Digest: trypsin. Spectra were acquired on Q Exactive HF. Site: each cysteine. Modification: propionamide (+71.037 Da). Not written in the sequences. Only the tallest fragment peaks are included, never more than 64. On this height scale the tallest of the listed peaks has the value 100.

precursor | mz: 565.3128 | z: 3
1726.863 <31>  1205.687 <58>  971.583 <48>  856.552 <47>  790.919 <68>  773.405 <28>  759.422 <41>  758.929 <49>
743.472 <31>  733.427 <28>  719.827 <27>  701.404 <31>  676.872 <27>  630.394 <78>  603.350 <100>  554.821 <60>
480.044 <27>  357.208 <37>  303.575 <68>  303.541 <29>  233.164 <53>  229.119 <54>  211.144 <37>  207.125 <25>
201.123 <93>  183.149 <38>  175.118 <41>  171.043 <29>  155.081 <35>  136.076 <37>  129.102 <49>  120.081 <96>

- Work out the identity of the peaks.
    175.118 y1
  630.394 y5
  743.472 y6
  856.552 y7
  971.583 y8
  554.821 y9^2+
  1205.687 y10
  603.350 y10^2+
  676.872 y11^2+
  733.427 y12^2+
  790.919 y13^2+
  229.119 b2
  201.123 a2

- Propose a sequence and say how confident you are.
  IDLM(ox)PHDLITQLLR (confidence 99%)

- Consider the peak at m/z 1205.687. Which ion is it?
  The annotation at m/z 1205.687 is y10, which stands for the last 10 residues (PHDLITQLLR), charge 1+.